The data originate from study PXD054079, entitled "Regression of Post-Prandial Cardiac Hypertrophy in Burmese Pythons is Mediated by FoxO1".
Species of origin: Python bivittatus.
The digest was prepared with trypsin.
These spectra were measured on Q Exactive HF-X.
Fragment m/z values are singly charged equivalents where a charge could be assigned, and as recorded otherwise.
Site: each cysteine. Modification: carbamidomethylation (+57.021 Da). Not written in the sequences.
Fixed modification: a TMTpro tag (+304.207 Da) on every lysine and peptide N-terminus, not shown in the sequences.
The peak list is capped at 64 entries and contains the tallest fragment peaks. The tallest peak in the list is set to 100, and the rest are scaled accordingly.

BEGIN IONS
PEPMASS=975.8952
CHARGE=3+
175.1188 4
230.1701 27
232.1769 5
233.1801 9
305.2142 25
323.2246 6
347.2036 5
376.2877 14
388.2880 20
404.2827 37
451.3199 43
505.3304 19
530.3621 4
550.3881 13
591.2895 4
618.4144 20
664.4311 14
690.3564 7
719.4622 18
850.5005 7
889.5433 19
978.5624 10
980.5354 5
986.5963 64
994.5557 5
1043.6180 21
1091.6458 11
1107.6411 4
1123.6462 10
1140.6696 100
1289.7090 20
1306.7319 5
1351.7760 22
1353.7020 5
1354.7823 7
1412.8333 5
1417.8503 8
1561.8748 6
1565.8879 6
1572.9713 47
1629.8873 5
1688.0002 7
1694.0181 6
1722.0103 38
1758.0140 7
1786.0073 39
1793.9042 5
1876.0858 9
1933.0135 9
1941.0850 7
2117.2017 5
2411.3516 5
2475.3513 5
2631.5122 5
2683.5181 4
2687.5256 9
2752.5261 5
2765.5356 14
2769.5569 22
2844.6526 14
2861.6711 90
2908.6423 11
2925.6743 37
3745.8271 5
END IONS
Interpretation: VTITMQIM[Oxidation]DKPGPPQNVK
Confidence: 85%
Alternative assignments: VTITM[Oxidation]QIMDKPGPPQNVK (15%)
The site of the modification is ambiguous.
Calculated mass: 2924.6649 Da | Precursor mass error: -0.4 ppm | Matched intensity: 64% | Bonds covered: 16 of 17 | Species: Python bivittatus | Measured neutral mass: 2924.664 Da | Residues the ladder does not order: P14-Q15
Matched peaks (first sequence): tag ion 305.2142, a1 376.2877, b1 404.2827, y1 451.3199, b2 505.3304, internal KP 530.3621, y2 550.3881, internal PGPPQN 591.2895, b3 618.4144, y3 664.4311, b4 719.4622, b5 850.5005, y5 889.5433, b6 978.5624, y6 986.5963, y7 1043.6180, b7 1091.6458, y8-NH3 1123.6462, y8 1140.6696, b9-CH4SO 1289.7090, b9 1353.7020, y9 1572.9713, y10 1688.0002, b10-CH4SO 1722.0103, a10 1758.0140, b10 1786.0073, b12-CH4SO 1876.0858, b17-CH4SO 2411.3516, b17 2475.3513, precursor 2925.6743